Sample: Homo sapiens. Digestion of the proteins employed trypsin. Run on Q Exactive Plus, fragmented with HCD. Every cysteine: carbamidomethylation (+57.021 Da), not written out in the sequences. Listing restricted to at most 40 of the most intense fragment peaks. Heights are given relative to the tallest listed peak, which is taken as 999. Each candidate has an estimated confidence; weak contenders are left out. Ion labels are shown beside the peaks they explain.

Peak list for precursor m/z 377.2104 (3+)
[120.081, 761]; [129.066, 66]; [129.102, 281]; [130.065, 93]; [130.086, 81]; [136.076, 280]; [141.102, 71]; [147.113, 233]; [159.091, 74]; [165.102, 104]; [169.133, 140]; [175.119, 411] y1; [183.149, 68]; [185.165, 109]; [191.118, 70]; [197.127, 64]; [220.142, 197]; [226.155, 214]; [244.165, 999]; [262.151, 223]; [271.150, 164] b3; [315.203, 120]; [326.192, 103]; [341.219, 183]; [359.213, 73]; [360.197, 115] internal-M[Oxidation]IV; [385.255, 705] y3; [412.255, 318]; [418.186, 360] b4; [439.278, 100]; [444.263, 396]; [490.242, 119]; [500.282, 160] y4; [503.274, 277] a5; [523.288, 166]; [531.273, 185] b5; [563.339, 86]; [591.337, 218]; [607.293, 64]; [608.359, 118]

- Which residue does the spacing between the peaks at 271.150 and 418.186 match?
  The spacing comes out at 147.036. That corresponds to methionine (M) with oxidation, residue mass 147.035.

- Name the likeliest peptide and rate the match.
  RGGM[Oxidation]IVDPLR
Assignment confidence: 99%

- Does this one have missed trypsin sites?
  The count is 1, after R1.

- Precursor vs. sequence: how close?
  Calculated m/z 377.2097 implies an error of +1.8 ppm.

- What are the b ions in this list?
  b3, b4 and b5.